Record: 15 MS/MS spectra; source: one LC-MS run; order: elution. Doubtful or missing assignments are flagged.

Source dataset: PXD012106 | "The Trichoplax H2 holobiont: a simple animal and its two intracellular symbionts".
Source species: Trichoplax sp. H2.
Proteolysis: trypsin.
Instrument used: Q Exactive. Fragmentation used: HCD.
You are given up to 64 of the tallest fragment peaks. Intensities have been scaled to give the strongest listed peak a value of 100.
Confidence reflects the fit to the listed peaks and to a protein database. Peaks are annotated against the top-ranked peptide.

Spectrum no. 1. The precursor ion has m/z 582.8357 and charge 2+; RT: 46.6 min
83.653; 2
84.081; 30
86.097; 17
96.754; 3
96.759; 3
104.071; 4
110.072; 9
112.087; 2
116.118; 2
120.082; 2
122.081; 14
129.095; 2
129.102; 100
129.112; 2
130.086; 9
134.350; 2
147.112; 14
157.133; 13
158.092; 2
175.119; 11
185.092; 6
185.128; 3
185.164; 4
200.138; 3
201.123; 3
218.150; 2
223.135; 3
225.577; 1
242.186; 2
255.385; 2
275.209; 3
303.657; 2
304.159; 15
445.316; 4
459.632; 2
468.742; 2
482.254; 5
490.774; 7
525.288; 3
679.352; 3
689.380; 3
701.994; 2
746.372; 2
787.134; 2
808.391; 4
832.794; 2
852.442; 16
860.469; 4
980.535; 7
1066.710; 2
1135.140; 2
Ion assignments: {"imm(K-NH3)": 84.08, "imm(L/I)": 86.10, "y1-H2O": 129.10, "y1-NH3": 130.09, "y1": 147.11, "a2": 157.13, "b2": 185.13, "y2": 275.21, "y4": 445.32, "y8-NH3²⁺": 482.25, "y8²⁺": 490.77, "y6": 689.38, "y7": 852.44, "y8": 980.54}
What it could be: {"ALKYEDVAKK": "95%"}
Chemical formula: C53H89N13O16 | Protein: Cytosol aminopeptidase domain-containing protein (TRIADDRAFT_37059, B3RJ17) | Observed mass: 1163.657 Da

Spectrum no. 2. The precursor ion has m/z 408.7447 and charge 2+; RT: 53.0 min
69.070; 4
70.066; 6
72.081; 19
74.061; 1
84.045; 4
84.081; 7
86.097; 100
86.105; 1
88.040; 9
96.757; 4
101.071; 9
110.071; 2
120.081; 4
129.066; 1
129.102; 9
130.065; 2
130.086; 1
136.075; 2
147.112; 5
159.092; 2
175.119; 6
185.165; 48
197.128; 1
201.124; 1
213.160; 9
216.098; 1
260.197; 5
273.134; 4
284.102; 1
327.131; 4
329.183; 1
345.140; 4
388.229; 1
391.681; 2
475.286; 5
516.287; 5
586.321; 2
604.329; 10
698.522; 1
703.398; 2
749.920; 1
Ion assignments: {"imm(V)": 72.08, "imm(E-H2O)": 84.05, "imm(K-NH3)": 84.08, "imm(L/I)": 86.10, "imm(Q)": 101.07, "y1-H2O": 129.10, "y1-NH3": 130.09, "y1": 147.11, "a2": 185.17, "b2": 213.16, "internal SQ": 216.10, "y2": 260.20, "internal ESQ-H2O": 327.13, "internal SQL": 329.18, "internal ESQ": 345.14, "y4": 475.29, "y5-H2O": 586.32, "y5": 604.33, "y6": 703.40}
What it could be: {"IVESQLK": "70%", "LVESQLK": "15%"}
Leucine and isoleucine cannot be told apart here.
Observed mass: 815.475 Da

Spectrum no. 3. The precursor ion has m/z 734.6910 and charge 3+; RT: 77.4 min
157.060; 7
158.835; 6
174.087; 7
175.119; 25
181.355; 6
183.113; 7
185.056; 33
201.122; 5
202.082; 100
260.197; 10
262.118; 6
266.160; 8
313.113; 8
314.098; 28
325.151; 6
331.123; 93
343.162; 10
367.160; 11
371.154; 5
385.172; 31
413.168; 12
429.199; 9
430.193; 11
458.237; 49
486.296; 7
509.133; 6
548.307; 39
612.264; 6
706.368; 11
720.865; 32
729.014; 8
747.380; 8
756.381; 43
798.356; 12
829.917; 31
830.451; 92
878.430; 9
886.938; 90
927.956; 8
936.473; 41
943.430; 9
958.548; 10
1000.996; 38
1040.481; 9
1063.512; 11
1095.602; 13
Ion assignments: -
What it could be: unassigned
Observed mass: 2201.051 Da

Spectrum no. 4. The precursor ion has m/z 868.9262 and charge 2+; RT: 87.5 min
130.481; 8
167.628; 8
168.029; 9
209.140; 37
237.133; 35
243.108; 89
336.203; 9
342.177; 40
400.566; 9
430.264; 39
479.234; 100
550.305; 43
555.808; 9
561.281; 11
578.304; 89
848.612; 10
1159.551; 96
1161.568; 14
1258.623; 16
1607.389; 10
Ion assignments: -
What it could be: no peptide assigned
Observed mass: 1735.838 Da

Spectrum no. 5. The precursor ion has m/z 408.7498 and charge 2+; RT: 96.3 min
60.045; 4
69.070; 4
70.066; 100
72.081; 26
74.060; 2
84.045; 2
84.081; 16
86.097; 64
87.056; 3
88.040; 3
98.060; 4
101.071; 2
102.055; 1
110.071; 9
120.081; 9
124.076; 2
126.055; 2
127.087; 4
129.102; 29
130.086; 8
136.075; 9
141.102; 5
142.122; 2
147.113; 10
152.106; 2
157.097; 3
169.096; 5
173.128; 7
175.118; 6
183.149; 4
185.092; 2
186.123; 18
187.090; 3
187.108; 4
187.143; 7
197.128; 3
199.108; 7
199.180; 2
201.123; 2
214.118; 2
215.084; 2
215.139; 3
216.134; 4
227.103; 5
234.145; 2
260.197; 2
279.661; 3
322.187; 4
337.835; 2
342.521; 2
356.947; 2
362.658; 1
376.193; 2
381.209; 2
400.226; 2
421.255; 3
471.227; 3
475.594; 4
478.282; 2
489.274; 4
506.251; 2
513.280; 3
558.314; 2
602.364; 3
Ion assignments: {"imm(S)": 60.05, "imm(T)": 74.06, "imm(L/I)": 86.10, "imm(N)": 87.06, "y1": 175.12, "a2": 187.14, "b2-H2O": 197.13, "b2": 215.14, "y3": 376.19, "y4": 489.27, "y5": 602.36}
What it could be: {"LTILNSR": "45%"}
Observed mass: 815.485 Da

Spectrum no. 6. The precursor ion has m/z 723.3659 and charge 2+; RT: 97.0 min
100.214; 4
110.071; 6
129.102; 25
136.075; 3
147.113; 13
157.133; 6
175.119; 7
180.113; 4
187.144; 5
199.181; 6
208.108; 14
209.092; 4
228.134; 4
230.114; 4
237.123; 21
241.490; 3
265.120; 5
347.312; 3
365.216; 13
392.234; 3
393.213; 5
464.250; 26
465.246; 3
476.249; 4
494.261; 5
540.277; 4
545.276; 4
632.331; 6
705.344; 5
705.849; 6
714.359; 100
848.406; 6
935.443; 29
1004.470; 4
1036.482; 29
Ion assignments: -
What it could be: not identified
Observed mass: 1444.717 Da

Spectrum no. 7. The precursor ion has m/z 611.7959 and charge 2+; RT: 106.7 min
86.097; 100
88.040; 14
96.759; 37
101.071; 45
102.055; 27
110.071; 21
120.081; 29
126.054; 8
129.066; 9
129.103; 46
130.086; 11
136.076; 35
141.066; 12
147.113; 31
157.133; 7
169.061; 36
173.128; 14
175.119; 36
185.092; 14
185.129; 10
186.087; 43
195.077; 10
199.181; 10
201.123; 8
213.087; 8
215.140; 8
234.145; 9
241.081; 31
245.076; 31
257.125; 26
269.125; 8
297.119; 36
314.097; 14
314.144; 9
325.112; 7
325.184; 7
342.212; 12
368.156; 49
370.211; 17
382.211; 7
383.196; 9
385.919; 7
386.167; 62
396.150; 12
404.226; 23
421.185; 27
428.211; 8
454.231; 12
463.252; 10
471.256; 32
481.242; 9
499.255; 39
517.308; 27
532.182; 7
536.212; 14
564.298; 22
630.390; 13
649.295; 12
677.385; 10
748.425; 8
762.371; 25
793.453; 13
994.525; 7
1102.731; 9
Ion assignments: {"imm(L/I)": 86.10, "imm(D)": 88.04, "imm(Q)": 101.07, "imm(F)": 120.08, "y1-H2O": 129.10, "y1-NH3": 130.09, "y1": 147.11, "b2-NH3": 169.06, "b2": 186.09, "b3-NH3": 297.12, "b3": 314.14, "y3": 421.19, "y4": 536.21, "y5": 649.30, "y6": 762.37}
What it could be: {"GQQFIIDNC(cam)K": "95%"}
Chemical formula: C52H83N15O17S | Protein: Protein XRP2 (TRIADDRAFT_18240, B3RKH3) | Observed mass: 1221.577 Da

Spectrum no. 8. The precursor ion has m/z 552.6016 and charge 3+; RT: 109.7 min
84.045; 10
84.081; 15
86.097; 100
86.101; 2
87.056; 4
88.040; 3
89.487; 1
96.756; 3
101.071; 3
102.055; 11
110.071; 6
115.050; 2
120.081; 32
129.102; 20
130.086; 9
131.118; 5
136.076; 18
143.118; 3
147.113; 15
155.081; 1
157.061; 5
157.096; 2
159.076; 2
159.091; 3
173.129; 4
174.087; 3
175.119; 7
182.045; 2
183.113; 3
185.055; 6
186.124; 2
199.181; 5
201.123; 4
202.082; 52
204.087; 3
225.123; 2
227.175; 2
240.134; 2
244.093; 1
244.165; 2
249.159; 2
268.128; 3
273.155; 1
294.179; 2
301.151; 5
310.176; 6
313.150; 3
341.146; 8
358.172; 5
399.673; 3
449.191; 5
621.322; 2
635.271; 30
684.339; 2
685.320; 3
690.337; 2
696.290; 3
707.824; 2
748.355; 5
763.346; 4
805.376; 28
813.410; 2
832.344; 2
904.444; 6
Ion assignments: {"imm(E-H2O)": 84.05, "imm(K-NH3)": 84.08, "imm(L/I)": 86.10, "imm(N)": 87.06, "imm(D)": 88.04, "imm(Q)": 101.07, "imm(E)": 102.06, "imm(F)": 120.08, "y1-H2O": 129.10, "y1-NH3": 130.09, "imm(Y)": 136.08, "y1": 147.11, "b2-NH3": 225.12, "y2": 310.18, "y11²⁺": 707.82, "y12-NH3²⁺": 763.35, "y6": 813.41}
What it could be: {"IQDDNEKNFELYK": "65%"}
Observed mass: 1654.783 Da
Probable second peptide in the scan: SNVGIWNC(cam)R, charge 2, m/z 553.26; its peaks: y1 175.12, b2 202.08, b3 301.15, b4 358.17, y3 449.19, y4 635.27, y5 748.36, y6 805.38, y7 904.44

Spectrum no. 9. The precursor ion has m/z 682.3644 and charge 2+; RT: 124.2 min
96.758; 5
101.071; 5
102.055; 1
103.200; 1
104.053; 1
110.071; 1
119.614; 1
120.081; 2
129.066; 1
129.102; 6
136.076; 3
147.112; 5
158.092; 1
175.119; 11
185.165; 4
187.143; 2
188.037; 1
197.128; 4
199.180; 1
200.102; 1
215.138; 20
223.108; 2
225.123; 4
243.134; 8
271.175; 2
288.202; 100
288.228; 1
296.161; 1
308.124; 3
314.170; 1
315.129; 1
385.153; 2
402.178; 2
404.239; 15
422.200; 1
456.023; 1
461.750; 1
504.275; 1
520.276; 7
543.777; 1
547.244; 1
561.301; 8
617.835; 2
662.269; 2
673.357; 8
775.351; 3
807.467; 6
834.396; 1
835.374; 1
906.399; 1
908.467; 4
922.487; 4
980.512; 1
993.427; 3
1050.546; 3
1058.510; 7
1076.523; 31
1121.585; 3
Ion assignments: -
What it could be: no confident match
Observed mass: 1362.714 Da

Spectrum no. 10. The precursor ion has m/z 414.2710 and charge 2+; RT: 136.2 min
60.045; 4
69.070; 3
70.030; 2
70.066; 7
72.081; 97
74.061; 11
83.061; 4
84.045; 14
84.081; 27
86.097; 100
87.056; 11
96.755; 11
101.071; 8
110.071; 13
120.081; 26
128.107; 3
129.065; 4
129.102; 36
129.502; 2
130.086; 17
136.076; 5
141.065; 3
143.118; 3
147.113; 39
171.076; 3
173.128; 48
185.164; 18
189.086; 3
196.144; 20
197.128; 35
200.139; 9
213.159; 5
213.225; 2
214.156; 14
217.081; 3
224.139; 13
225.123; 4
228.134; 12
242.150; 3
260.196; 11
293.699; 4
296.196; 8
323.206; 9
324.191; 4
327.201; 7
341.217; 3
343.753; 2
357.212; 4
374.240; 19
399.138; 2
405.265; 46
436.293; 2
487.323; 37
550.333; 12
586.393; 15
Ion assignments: {"imm(V)": 72.08, "imm(Q-NH3)": 84.05, "imm(K-NH3)": 84.08, "imm(L/I)": 86.10, "imm(N)": 87.06, "a1": 101.07, "y1-H2O": 129.10, "y1-NH3": 130.09, "y1": 147.11, "internal LV-CO": 185.16, "internal LN-CO": 200.14, "internal LV": 213.16, "a2": 214.16, "b2-H2O": 224.14, "b2-NH3": 225.12, "internal LN": 228.13, "b2": 242.15, "y2": 260.20, "y5²⁺": 293.70, "b3-H2O": 323.21, "b3-NH3": 324.19, "internal VLN": 327.20, "b3": 341.22, "y3-NH3": 357.21, "y3": 374.24, "parent-H2O²⁺": 405.27, "b4-H2O": 436.29, "y4": 487.32, "b5-H2O": 550.33, "y5": 586.39}
What it could be: {"QLVLNIK": "80%"}
Observed mass: 826.527 Da

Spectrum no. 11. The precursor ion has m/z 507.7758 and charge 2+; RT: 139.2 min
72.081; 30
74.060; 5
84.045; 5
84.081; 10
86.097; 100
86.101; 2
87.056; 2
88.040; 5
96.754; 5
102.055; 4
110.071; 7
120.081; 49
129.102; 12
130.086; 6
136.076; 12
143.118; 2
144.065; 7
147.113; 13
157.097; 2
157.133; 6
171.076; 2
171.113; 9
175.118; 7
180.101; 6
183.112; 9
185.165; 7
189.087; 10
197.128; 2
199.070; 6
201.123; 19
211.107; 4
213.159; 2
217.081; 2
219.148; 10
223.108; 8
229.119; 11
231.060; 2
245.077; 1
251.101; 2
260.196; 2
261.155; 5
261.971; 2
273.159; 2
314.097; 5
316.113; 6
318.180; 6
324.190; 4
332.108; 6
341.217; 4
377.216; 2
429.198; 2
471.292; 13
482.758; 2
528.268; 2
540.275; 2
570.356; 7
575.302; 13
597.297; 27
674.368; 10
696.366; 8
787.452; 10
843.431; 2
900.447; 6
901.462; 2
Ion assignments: {"imm(V)": 72.08, "imm(T)": 74.06, "imm(K-NH3)": 84.08, "imm(L/I)": 86.10, "imm(N)": 87.06, "a1": 88.04, "y1-H2O": 129.10, "y1-NH3": 130.09, "y1": 147.11, "a2": 189.09, "b2-H2O": 199.07, "b2": 217.08, "y2": 261.16, "b3-H2O": 314.10, "b3": 332.11, "y4": 471.29, "y5": 570.36}
What it could be: {"DTDIVPLNK": "85%"}
Chemical formula: C44H75N11O16 | Protein: beta-N-acetylhexosaminidase (TRIADDRAFT_2382, B3RUQ5) | Observed mass: 1013.537 Da
Probable second peptide in the scan: IGFVGYTTR, charge 2, m/z 507.27; its peaks: b2 171.11, y1 175.12, b3 318.18, y3 377.22, y4 540.28, y5 597.30, y6 696.37, y7 843.43

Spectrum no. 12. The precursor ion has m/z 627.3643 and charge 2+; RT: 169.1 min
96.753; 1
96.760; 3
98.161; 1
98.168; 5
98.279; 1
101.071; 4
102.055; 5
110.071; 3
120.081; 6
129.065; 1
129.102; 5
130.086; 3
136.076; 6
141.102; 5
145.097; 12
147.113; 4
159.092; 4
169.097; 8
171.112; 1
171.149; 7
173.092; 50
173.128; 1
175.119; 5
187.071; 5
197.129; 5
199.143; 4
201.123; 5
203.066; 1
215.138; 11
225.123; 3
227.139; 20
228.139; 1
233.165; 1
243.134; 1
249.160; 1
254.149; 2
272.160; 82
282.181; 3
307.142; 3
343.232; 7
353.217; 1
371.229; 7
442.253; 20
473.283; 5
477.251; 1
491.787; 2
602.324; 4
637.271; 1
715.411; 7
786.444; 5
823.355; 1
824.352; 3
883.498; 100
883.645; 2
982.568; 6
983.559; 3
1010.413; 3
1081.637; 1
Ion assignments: -
What it could be: no confident match
Observed mass: 1252.714 Da

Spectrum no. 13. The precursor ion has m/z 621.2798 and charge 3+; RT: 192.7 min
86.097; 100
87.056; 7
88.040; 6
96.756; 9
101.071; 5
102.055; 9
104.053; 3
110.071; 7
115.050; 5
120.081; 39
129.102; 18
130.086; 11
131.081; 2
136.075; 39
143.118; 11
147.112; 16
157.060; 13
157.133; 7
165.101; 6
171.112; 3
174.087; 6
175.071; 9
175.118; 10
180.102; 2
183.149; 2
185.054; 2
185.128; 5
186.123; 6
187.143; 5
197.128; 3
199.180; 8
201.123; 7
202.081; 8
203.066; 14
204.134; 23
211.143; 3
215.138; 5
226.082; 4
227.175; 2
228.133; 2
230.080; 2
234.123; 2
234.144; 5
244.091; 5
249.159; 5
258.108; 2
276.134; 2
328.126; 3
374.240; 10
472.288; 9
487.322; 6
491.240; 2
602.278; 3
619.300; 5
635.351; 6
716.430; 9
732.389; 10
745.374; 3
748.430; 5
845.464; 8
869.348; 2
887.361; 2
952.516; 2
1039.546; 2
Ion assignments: {"imm(L/I)": 86.10, "imm(N)": 87.06, "imm(D)": 88.04, "imm(Q)": 101.07, "imm(E)": 102.06, "imm(M)": 104.05, "imm(F)": 120.08, "y1-H2O": 129.10, "y1-NH3": 130.09, "imm(Y)": 136.08, "internal IG-CO": 143.12, "y1": 147.11, "internal IG": 171.11, "a2": 175.07, "b2-H2O": 185.05, "y2-H2O": 186.12, "b2": 203.07, "y2": 204.13, "internal EN-H2O": 226.08, "internal GIG": 228.13, "internal EN": 244.09, "y4": 374.24, "y5": 487.32, "y7": 716.43}
What it could be: {"SDENFENYM(ox)TQIGIGK": "90%"}
Chemical formula: C79H120N20O30S | Protein: Uncharacterized protein (TRIADDRAFT_59086, B3S4H4) | Observed mass: 1860.818 Da

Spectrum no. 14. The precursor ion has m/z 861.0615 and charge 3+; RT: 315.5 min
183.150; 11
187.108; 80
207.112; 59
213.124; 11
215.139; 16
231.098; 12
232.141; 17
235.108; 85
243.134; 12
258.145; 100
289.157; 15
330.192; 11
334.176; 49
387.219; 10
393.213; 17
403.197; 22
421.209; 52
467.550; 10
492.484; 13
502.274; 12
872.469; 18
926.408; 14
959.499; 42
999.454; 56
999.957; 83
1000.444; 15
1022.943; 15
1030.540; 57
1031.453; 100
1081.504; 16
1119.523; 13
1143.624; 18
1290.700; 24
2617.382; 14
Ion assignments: {"b2": 187.11, "b3": 258.15, "internal VAY": 334.18, "a4": 393.21, "b4-H2O": 403.20, "b4": 421.21, "b5-H2O": 502.27, "y18-CH4SO²⁺": 999.45, "y18-CH4SO²⁺+i": 999.96, "y18-NH3²⁺": 1022.94, "y18²⁺": 1031.45}
What it could be: {"SVAYVPISGWHGDNM(ox)IEESTNMK": "40%", "SVAYVPISGWHGDNMIEESTNM(ox)K": "20%"}
The doubt is over which residue is modified.
Observed mass: 2580.163 Da

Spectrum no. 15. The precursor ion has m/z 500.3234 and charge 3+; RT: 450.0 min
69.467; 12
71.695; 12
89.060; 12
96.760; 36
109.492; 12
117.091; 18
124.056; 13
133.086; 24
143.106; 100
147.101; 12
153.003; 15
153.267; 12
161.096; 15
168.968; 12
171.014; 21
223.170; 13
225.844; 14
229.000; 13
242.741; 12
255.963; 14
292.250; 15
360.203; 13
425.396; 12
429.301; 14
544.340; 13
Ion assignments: -
What it could be: unidentified
Observed mass: 1497.948 Da